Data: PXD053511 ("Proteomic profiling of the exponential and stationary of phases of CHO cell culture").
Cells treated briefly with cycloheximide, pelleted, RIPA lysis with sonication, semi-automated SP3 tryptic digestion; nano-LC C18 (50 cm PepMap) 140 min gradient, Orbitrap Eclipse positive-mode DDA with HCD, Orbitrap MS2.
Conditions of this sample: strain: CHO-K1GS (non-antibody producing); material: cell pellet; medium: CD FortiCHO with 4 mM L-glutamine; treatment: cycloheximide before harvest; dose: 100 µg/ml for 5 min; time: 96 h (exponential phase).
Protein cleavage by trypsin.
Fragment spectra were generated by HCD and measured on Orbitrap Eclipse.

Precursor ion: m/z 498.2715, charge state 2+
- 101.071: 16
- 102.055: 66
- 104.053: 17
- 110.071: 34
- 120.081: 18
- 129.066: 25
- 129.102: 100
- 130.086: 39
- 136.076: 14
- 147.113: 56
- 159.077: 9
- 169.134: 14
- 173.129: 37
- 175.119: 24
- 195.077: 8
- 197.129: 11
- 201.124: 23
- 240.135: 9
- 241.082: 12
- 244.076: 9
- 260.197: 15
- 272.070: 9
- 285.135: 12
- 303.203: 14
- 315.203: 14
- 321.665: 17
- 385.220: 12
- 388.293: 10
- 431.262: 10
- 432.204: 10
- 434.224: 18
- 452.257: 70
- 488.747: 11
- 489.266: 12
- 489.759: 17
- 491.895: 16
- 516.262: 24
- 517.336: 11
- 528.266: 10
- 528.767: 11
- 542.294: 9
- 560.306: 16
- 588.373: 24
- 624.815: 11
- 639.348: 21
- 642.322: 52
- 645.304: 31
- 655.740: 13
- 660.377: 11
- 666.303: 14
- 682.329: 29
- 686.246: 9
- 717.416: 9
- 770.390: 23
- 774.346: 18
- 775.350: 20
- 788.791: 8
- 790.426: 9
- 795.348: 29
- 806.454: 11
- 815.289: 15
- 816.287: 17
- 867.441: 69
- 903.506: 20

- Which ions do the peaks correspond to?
  imm M at 104.053, imm Y at 136.076, y1 at 175.119, y7 2+ at 434.224, p-H2O 2+ at 489.266, p-NH3 2+ at 489.759, y5 at 639.348, y6 at 770.390, y7 at 867.441

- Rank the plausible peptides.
  KPMTSYLR
Conf.: 99%
Looks chimeric with: VREMEEEAEKLK [z=3] - y1 at 147.113, y2 at 260.197, b3 at 385.220, y3 at 388.293, b4 at 516.262, y4 at 517.336, y5 at 588.373, b5 at 645.304, y6 at 717.416, b6 at 774.346